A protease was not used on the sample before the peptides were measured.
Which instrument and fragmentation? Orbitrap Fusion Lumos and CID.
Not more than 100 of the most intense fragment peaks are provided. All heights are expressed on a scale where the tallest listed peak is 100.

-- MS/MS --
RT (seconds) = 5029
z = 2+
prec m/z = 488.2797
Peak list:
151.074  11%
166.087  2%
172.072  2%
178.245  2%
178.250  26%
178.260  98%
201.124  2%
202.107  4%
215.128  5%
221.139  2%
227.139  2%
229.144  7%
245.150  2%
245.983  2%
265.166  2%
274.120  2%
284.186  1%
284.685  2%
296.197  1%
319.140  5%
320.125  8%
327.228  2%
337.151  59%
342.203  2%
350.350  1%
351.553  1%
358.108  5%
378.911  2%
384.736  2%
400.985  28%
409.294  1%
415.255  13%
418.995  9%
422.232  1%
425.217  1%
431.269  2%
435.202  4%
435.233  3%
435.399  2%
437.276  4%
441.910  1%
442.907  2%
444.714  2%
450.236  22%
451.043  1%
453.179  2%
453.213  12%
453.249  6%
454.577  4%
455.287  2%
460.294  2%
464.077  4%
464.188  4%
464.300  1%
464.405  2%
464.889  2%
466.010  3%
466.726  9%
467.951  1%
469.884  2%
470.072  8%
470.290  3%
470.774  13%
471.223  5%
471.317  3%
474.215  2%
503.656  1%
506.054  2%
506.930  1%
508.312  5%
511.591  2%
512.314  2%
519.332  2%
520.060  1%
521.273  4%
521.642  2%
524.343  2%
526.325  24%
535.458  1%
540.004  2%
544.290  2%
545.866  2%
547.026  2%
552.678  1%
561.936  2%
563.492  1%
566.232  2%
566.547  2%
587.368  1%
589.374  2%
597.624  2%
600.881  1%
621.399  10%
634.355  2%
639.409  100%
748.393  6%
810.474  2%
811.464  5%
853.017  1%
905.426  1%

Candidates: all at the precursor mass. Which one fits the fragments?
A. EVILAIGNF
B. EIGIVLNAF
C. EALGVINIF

Answer: A
How many b and y ions match? 10 for A, 3 for B and 2 for C.

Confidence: very strong, 99%
Ions assigned:
y1+: 166.087
a2+: 201.124
y3-H2O+: 319.140
y3-NH3+: 320.125
y3+: 337.151
b3+: 342.203
b4-H2O+: 437.276
y4+: 450.236
b4+: 455.287
b5-H2O+: 508.312
y5+: 521.273
b5+: 526.325
b6-H2O+: 621.399
y6+: 634.355
b6+: 639.409
b8+: 810.474